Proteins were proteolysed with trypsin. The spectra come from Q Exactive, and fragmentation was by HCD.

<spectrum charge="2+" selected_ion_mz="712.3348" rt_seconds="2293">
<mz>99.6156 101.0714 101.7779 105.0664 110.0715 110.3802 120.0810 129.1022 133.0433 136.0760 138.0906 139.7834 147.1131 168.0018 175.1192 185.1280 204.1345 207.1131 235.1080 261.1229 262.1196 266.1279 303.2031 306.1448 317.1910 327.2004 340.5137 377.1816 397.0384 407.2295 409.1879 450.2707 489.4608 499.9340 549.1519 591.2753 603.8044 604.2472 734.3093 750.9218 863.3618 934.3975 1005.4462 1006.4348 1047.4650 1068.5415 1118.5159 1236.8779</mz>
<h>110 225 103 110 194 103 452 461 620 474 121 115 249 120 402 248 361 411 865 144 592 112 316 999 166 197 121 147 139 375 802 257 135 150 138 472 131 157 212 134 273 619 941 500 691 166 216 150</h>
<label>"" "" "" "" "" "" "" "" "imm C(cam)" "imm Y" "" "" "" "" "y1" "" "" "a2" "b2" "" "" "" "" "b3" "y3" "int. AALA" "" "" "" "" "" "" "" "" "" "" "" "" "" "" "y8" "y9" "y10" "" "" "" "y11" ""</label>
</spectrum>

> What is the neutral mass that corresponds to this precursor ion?
By the relation M = (m/z − 1.00728) × 2, M is 1422.655 Da.

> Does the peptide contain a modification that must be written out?
Yes (carbamidomethylation on C9).

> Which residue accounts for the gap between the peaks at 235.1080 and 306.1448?
With a residue mass of 71.0371, alanine (A) matches the gap of 71.0368.

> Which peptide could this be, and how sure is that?
  YAALAAEDC(+57.02)AAAAR (0.99)

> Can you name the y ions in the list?
y1, y3, y8, y9, y10 and y11.

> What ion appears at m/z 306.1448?
It is b3 at m/z 306.1448: the first 3 residues (YAA), charge 1+.

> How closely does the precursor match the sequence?
Calculation gives m/z 712.3354, hence an error of -0.8 ppm.

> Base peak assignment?
Assignment for m/z 306.1448: b3, i.e. the first 3 residues (YAA), charge 1+.